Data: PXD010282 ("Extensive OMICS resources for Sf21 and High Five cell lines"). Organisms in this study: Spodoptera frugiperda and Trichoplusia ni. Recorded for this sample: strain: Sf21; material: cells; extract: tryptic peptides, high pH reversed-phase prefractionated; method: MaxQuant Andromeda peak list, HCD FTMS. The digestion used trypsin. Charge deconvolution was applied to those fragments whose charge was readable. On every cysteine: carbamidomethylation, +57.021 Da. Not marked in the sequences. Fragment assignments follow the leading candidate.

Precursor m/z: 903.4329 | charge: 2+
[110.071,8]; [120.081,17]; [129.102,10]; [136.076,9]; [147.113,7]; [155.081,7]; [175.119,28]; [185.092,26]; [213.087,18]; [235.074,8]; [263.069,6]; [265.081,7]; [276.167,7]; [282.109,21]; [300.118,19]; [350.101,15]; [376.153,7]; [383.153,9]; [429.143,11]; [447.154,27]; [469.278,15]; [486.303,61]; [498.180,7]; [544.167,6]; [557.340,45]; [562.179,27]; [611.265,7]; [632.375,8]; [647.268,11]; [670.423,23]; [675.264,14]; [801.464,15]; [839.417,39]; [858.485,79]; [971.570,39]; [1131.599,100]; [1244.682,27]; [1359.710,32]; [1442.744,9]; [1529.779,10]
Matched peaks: 175.12 [y1], 185.09 [a2], 213.09 [b2], 235.07 [int(SM[Oxidation])], 263.07 [int(M[Oxidation]D)], 276.17 [y2], 282.11 [b3-H2O], 300.12 [b3], 350.10 [int(SM[Oxidation]D)], 376.15 [int(M[Oxidation]DI)], 383.15 [b4-CH4SO], 429.14 [b4-H2O], 447.15 [b4], 469.28 [y4-NH3], 486.30 [y4], 498.18 [b5-CH4SO], 544.17 [b5-H2O], 557.34 [y5], 562.18 [b5], 611.27 [b6-CH4SO], 647.27 [a6], 670.42 [y6], 675.26 [b6], 801.46 [y7], 858.49 [y8], 971.57 [y9], 1131.60 [y10], 1244.68 [y11], 1359.71 [y12], 1442.74 [y13-CH4SO], 1529.78 [y14-CH4SO]
Best match: DPSM[Oxidation]DICLGMIAPLTR
Probability: 0.99
Formula: C75H128N20O25S3
Theoretical neutral mass: 1804.8522 Da
Precursor mass error: -0.5 ppm
Intensity explained: 87%
Neutral mass: 1804.851 Da